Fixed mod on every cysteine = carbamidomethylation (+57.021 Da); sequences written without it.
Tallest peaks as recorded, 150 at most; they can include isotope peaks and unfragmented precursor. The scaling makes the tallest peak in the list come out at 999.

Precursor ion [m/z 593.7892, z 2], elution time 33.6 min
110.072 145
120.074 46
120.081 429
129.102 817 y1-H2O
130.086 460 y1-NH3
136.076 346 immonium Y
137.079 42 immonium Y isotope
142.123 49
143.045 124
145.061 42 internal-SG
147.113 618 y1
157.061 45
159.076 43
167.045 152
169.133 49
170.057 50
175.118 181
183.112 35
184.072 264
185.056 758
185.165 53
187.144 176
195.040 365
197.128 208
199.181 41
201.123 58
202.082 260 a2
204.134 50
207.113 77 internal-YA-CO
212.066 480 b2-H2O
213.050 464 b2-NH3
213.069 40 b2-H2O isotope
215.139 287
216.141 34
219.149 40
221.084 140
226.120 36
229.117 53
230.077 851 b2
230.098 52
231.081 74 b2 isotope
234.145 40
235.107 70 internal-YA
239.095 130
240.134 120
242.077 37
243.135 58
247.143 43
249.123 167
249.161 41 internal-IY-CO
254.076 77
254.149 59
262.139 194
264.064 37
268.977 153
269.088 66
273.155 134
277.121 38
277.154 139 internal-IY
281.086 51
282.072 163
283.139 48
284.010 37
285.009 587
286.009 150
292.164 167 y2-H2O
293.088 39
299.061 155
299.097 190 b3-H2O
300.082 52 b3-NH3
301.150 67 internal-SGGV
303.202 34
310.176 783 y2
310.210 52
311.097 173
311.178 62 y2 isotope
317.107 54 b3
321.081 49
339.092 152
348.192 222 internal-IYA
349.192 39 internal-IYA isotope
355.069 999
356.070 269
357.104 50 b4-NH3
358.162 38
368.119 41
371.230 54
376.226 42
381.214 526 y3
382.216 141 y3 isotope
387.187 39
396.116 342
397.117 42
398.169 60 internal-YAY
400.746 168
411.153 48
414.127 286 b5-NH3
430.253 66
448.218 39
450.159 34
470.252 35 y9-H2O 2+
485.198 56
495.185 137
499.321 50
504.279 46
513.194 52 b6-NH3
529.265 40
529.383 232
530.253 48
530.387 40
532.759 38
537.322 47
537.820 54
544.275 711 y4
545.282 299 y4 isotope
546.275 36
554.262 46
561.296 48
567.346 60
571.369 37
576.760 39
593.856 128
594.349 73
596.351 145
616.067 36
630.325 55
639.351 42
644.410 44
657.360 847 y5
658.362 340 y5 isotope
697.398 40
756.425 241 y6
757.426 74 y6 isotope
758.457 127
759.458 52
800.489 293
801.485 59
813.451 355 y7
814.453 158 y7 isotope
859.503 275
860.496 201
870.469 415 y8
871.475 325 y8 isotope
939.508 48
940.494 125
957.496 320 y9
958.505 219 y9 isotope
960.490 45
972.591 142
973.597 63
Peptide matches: {"DNSGGVIYAYK": 0.99}
Molecular formula: C53H79N13O18
Calculated monoisotopic mass: 1185.5666 Da
Error: -2.3 ppm
Share of listed intensity explained: 49%
Organism: Homo sapiens
Measured neutral mass: 1185.564 Da
Residues whose order the peaks leave open: D1-N2

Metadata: organism=Homo sapiens. Tandem mass spectra were obtained by HCD.